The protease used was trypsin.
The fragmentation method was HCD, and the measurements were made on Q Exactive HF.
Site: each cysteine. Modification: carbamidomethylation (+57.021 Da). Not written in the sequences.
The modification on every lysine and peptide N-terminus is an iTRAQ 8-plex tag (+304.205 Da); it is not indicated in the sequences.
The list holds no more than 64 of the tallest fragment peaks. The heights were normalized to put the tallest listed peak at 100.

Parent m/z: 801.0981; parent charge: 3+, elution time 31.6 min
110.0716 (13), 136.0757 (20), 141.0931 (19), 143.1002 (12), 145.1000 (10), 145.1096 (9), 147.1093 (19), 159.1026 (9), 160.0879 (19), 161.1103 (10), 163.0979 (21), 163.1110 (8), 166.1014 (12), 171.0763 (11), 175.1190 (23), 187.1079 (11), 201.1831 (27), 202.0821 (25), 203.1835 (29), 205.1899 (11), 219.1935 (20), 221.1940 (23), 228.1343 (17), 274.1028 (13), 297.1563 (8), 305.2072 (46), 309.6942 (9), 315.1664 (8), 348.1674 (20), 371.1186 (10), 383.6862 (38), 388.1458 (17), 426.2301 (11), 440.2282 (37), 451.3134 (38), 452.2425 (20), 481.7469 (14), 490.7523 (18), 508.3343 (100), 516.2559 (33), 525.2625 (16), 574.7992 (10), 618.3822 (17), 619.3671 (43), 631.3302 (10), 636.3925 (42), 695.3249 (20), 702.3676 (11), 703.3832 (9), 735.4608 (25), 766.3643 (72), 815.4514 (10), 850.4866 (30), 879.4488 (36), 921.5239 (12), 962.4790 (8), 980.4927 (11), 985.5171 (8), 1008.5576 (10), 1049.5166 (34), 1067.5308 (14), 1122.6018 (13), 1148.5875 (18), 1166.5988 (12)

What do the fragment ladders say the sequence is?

The precursor, m/z 801.0981 with charge state 3+, has neutral mass 2400.272 Da.

y series from the C-terminal end, starting value H2O + H+ (19.018):
y1 451.3134: +432.2956 = K(+304.21)
y2 508.3343: +57.0209 = G
y3 636.3925: +128.0582 = Q
y4 735.4608: +99.0683 = V
y5 850.4866: +115.0258 = D
y6 921.5239: +71.0373 = A
y7 1008.5576: +87.0337 = S
y8 1122.6018: +114.0442 = N
MH+ exceeds the last y ion by 1278.68, corresponding to an unresolved gap

The b ladder begins at 1.007 (a proton) and is read from the N-terminus:
b1 452.2425: +451.2352 = M(+15.99) with the terminal +304.21
b3 695.3249: +243.0824 = a gap consistent with D + Q, or E + N, or G + W
b4 766.3643: +71.0394 = A
b5 879.4488: +113.0845 = L/I
b6 980.4927: +101.0439 = T
b7 1067.5308: +87.0381 = S
b8 1166.5988: +99.0680 = V

Between the cleavages of b 1166.5988 and y 1122.6018, by the precursor mass: 113.09 = L/I

Sequence with mass gaps: M(ox)[243.0824 Da]ALTSVLNSADVQGK. Mass does not tell L from I, so L stands for either.

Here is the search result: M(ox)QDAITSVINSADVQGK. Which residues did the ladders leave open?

QD weighs 243.086, for the gap of 243.0824.
The peptide's calculated mass is 2400.278 Da.

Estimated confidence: high, 99%
Peaks accounted for: 451.3134: y1; 508.3343: y2; 636.3925: y3; 735.4608: y4; 850.4866: y5; 921.5239: y6; 1008.5576: y7; 1122.6018: y8; 452.2425: b1; 695.3249: b3; 766.3643: b4; 879.4488: b5; 980.4927: b6; 1067.5308: b7; 1166.5988: b8; 618.3822: y3-H2O; 619.3671: y3-NH3; 631.3302: b3-CH4SO; 702.3676: b4-CH4SO; 815.4514: b5-CH4SO; 962.4790: b6-H2O; 1049.5166: b7-H2O; 1148.5875: b8-H2O; 187.1079: int(SV); 202.0821: int(NS); 228.1343: int(IN); 274.1028: int(SAD); 315.1664: int(INS); 388.1458: int(NSAD)